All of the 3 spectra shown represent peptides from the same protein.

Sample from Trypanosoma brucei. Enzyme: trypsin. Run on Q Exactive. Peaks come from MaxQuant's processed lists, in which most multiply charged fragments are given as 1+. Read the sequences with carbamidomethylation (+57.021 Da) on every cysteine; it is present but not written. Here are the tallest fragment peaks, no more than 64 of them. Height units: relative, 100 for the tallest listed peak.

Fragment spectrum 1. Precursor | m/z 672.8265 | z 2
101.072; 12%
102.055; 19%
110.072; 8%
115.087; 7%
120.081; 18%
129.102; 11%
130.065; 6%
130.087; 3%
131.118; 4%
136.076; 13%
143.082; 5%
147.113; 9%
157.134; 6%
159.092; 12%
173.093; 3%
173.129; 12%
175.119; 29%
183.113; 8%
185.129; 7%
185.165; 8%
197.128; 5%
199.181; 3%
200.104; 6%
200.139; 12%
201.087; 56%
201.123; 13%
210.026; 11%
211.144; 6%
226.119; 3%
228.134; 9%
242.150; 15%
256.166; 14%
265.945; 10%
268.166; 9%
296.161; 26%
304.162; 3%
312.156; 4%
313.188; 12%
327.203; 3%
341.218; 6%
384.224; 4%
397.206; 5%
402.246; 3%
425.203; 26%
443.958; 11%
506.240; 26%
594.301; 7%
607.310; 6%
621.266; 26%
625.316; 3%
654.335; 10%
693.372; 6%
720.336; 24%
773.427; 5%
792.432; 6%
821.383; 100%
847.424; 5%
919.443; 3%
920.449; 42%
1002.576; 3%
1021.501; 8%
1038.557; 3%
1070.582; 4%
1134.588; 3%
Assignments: y1 at 175.119; y2 at 304.162; y4 at 506.240; y5 at 621.266; y6 at 720.336; y7 at 821.383; y8 at 920.449; b3 at 296.161; b4 at 425.203; b6 at 625.316; b6-H2O at 607.310; a2 at 197.128; a3 at 268.166; a4 at 397.206; int(LA-CO) at 157.134; int(AE-CO) at 173.093; int(VT-CO) at 173.129; int(VT-H2O) at 183.113; int(LA) at 185.129; int(AE) at 201.087; int(VT) at 201.123; imm. Q at 101.072; imm. E at 102.055
Top hit: [Gln->pyro-Glu]-QLAEVTVDAMER
Probability: 0.99

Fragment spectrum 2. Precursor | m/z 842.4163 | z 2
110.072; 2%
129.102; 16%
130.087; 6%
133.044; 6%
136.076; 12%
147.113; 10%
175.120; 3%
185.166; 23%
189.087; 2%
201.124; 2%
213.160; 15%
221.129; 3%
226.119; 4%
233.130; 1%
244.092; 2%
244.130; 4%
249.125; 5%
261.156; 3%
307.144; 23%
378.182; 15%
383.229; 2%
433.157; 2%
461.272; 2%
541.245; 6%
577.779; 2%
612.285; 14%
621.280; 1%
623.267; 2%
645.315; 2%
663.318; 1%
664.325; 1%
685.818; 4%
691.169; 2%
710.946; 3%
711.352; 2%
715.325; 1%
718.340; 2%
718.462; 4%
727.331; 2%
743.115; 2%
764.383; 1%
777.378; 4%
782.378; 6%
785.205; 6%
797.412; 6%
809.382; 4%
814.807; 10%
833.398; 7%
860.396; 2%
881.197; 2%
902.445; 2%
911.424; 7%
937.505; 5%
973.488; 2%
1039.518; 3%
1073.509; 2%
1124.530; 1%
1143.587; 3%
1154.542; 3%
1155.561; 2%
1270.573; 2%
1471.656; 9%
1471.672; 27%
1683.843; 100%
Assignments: y1 at 147.113; y2 at 307.144; y3 at 378.182; y4 at 541.245; y5 at 612.285; y6 at 711.352; y7 at 782.378; y8 at 911.424; y9 at 1039.518; y10 at 1154.542; y10++ at 577.779; y12++ at 685.818; y13 at 1471.672; b2 at 213.160; b6 at 645.315; b8 at 902.445; b9 at 973.488; b11 at 1143.587; y1-H2O at 129.102; y1-NH3 at 130.087; y13-H2O++ at 727.331; b4-H2O at 383.229; a2 at 185.166; p-H2O++ at 833.398; int(TS) at 189.087; int(VT) at 201.124; int(DK) at 244.130; int(TSED) at 433.157; imm. C(cam) at 133.044; imm. Y at 136.076
Top hit: LVTSEDKEAVAYACK
Probability: 0.99

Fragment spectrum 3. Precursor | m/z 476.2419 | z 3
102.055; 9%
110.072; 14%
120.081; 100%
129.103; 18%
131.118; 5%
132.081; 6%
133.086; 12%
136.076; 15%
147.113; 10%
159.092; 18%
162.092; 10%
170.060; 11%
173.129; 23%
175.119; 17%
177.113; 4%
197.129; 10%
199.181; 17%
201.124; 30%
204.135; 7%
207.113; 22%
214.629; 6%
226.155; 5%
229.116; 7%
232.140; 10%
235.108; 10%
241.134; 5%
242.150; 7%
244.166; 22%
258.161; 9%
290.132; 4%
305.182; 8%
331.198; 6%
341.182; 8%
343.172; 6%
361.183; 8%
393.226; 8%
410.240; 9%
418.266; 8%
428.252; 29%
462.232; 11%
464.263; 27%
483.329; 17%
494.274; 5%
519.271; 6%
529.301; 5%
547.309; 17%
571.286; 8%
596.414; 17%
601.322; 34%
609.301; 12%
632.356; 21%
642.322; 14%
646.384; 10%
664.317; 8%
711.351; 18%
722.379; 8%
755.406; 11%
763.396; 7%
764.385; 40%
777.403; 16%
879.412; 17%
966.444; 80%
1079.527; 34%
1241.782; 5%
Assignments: y1 at 175.119; y3 at 393.226; y4 at 464.263; y5 at 601.322; y6 at 764.385; y7 at 879.412; y8 at 966.444; y9 at 1079.527; b2 at 235.108; a2 at 207.113; int(SI-CO) at 173.129; int(SI) at 201.124; imm. H at 110.072; imm. F at 120.081; imm. Y at 136.076
Top hit: FSIISDYHAFAR
Probability: 0.99

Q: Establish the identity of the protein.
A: Aminopeptidase (Tb11.02.1070, Q386F5).

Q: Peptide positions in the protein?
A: FSIISDYHAFAR (573-584), LVTSEDKEAVAYACK (672-686), QLAEVTVDAMER (722-733).

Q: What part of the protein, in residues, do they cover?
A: 4% coverage, from 39 of 871 residues.